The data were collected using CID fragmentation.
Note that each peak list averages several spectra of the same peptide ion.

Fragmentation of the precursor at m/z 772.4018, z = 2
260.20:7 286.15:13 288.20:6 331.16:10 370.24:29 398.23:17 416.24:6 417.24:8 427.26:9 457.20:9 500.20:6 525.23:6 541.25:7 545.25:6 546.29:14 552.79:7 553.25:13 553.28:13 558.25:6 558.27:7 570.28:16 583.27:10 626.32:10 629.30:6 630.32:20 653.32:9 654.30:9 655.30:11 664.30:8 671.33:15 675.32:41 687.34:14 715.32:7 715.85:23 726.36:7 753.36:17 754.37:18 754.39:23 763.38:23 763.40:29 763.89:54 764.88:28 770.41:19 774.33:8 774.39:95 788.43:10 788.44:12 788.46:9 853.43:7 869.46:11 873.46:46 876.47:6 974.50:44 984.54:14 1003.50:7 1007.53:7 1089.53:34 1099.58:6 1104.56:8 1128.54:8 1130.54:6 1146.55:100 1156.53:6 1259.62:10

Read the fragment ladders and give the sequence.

The precursor's neutral mass is 1542.789 Da, given m/z 772.4018 and charge 2+.

y ions read from the C-terminal end; the starting point is water plus a proton (19.018):
y2 288.20: +269.18 = a gap (could be L/I + R, in either order)
y3 417.24: +129.04 = E
y4 546.29: +129.05 = E
y5 675.32: +129.03 = E
y6 774.39: +99.07 = V
y7 873.46: +99.07 = V
y8 974.50: +101.04 = T
y9 1089.53: +115.03 = D
y10 1146.55: +57.02 = G
y11 1259.62: +113.07 = L/I
Remaining mass between the last y ion and MH+: 284.18 = a gap (could be K + R, or Q + R, in either order)

b ladder as read from the N-terminus, with a proton (1.007) as the base:
b(n) 398.23: +397.22 = a stretch of undetermined residues
b(n) 570.28: +172.05 = a gap (could be D + G, in either order)
b(n) 671.33: +101.05 = T
b(n) 770.41: +99.08 = V
b(n) 869.46: +99.05 = V

From these steps alone: <284.18>LGDTVVEEE<269.18>. Mass does not tell L from I, so L stands for either.

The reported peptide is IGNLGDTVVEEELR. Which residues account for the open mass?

284.18: IGN, 284.148 by calculation
269.18: LR, 269.185 by calculation
The peptide's calculated mass is 1542.789 Da.

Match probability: 99%
Matched peaks: y2 +LR 288.20, y3 +E 417.24, y4 +E 546.29, y5 +E 675.32, y6 +V 774.39, y7 +V 873.46, y8 +T 974.50, y9 +D 1089.53, y10 +G 1146.55, y11 +L 1259.62, y11²⁺ 630.32, y12²⁺ +N 687.34, y13²⁺ +G 715.85, b4 398.23, b6 +GD 570.28, b7 +T 671.33, b8 +V 770.41, b9 +V 869.46, y10-H2O 1128.54, b6-NH3 553.25, b7-H2O 653.32, b7-NH3 654.30, b8-NH3 753.36, a4 370.24, precursor-H2O²⁺ 763.40, precursor-NH3²⁺ 763.89